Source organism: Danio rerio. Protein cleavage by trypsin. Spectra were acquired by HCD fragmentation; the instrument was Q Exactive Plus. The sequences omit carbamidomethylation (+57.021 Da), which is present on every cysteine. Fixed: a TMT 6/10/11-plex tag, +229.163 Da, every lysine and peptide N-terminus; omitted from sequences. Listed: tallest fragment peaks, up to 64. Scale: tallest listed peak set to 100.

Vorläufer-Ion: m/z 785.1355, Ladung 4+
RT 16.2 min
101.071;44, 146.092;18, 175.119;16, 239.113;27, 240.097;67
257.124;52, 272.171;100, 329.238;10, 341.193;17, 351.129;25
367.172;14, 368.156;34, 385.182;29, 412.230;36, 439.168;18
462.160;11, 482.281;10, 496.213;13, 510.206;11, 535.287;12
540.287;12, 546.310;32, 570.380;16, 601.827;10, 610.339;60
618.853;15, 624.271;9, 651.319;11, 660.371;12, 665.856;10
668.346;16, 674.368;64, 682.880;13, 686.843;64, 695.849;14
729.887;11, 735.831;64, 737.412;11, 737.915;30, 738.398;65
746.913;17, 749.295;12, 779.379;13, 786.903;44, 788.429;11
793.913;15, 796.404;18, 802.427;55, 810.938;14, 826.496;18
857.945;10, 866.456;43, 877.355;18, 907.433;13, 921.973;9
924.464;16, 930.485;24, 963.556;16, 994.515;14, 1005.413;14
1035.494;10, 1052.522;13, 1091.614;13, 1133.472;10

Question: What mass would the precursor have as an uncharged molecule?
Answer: Neutral mass: 3136.513 Da; formula: (m/z − 1.00728) × 4.

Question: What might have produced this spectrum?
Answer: VLQQQHQQQQQQQQQQQQQAS[+79.9663]PR [99%]

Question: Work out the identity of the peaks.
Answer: 272.171 -> y2; 738.398 -> b10²⁺; 674.368 -> b9²⁺; 610.339 -> b8²⁺; 802.427 -> b11²⁺; 257.124 -> int QQ; 101.071 -> Q immonium; 866.456 -> b12²⁺; 412.230 -> y4-H3PO4; 546.310 -> b7²⁺; 385.182 -> int QQQ; 930.485 -> b13²⁺; 796.404 -> y7-H3PO4; 439.168 -> y3; 826.496 -> b5; 877.355 -> y7-NH3; 341.193 -> y3-H3PO4; 570.380 -> b3; 963.556 -> b6; 924.464 -> y8-H3PO4; 668.346 -> y6-H3PO4; 175.119 -> y1; 793.913 -> b11-NH3²⁺; 1005.413 -> y8-NH3; 994.515 -> b14²⁺; 1091.614 -> b7; 1052.522 -> y9-H3PO4; 540.287 -> y5-H3PO4; 749.295 -> y6-NH3; 510.206 -> y4; 729.887 -> b10-NH3²⁺; 329.238 -> b1; 665.856 -> b9-NH3²⁺; 1133.472 -> y9-NH3; 857.945 -> b12-NH3²⁺; 482.281 -> b6²⁺; 601.827 -> b8-NH3²⁺; 921.973 -> b13-NH3²⁺